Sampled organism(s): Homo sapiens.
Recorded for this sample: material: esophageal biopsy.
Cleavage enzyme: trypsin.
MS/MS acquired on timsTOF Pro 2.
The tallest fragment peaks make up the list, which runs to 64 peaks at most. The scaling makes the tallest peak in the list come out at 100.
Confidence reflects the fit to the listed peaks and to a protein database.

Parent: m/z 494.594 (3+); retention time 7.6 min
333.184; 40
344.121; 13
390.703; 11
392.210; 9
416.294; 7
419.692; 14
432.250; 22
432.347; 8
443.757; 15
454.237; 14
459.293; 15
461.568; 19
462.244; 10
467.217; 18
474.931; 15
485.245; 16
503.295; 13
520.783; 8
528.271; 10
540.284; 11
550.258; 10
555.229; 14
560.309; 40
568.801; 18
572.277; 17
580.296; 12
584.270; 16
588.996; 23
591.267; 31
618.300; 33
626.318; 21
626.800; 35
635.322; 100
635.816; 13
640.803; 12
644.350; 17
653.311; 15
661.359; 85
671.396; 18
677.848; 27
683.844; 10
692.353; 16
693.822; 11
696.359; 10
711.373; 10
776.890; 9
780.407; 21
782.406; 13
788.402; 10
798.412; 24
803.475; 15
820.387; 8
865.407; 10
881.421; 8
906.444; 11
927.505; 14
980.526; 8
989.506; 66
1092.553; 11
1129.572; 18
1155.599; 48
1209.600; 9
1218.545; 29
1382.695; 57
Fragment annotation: 333.184 is y(3) +SAR, 432.250 is y(4) +V, 503.295 is y(5) +A, 560.309 is y(6) +G, 661.359 is y(7) +T, 798.412 is y(8) +H, 520.783 is y(10)++ +NK, 635.322 is y(12)++ +DN, 1382.695 is y(13) +I, 461.568 is y(13)+++, 780.407 is y(8)-H2O, 390.703 is y(8)-H2O++, 568.801 is y(11)-H2O++, 626.318 is y(12)-H2O++, 626.800 is y(12)-NH3++
Peptide: VIDNNKHTGAVSAR (very strong)
Modified residues: none
Elemental formula: C61H104N22O21
Monoisotopic mass: 1480.7746 Da
Share of listed intensity explained: 40%
Bonds covered: 9 of 13
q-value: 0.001
Precursor neutral mass: 1480.760 Da